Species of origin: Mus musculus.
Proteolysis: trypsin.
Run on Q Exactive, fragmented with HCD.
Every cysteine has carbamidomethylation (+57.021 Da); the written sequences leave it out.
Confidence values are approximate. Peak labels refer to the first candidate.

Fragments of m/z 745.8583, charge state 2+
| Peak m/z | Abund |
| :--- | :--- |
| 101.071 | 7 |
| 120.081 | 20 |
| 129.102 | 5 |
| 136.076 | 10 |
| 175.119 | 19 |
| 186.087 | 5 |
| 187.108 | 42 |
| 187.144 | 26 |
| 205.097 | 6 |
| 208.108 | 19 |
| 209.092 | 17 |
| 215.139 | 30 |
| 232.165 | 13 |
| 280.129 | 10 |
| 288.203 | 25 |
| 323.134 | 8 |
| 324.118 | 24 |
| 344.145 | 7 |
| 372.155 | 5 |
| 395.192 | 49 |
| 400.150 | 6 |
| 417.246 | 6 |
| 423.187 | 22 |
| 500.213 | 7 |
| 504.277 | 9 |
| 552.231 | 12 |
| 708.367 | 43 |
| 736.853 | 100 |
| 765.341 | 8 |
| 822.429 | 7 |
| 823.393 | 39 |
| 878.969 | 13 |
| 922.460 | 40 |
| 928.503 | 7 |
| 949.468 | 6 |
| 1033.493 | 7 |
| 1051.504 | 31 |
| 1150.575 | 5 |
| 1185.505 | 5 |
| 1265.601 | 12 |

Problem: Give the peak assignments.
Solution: p-H2O^2 = 736.853, y6 = 708.367, y8 = 922.460, y7 = 823.393, y9 = 1051.504, y2 = 288.203, b3-NH3 = 324.118, b4-NH3 = 423.187, imm. F = 120.081, y1 = 175.119, b2-H2O = 208.108, b2-NH3 = 209.092, y11 = 1265.601, b5-NH3 = 552.231, y4 = 504.277, b7-H2O = 765.341, b3-H2O = 323.134, y9-H2O = 1033.493, a1 = 101.071, int DVE = 344.145, y3 = 417.246, int GF = 205.097, b11-H2O = 1185.505, y10 = 1150.575

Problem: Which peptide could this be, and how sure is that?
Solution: QPDVEVDGFSELR 0.99

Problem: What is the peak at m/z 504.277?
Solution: m/z 504.277 is due to y4, that is, the last 4 residues (SELR), charge 1+.

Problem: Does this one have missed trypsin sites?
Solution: No missed sites.

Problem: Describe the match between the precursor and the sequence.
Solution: We calculate m/z 745.8597, so the error is -1.9 ppm.